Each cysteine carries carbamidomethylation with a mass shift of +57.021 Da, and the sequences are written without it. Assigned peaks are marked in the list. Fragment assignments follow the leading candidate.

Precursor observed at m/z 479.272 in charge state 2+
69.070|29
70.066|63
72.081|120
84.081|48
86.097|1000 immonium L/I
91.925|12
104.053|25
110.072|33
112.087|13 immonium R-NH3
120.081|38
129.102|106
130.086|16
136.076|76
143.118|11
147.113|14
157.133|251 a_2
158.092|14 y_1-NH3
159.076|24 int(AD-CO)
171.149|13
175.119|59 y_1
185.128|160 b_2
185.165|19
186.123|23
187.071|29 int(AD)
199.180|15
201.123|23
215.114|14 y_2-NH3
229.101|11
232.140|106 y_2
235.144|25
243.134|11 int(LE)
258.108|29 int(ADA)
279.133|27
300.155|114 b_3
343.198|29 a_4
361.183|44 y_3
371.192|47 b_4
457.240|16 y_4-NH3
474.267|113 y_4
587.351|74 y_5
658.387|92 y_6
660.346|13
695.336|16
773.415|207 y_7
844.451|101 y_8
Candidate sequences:
1. IADAILEGR [firm, 99%]
Monoisotopic mass: 956.5291 Da; Matched intensity: 77%; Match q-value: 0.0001; Source protein: Small ribosomal subunit protein uS2 (rpsB, B5Y8I9)

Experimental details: Conditions of this sample: organism: SEM1b microbial consortium (Ruminiclostridium thermocellum, Coprothermobacter proteolyticus, Methanothermobacter thermautotrophicus and others); material: cells from culture; medium: spruce cellulose medium; time: 13 h. Digestion was done with trypsin. Instrument and fragmentation method: Q Exactive, HCD.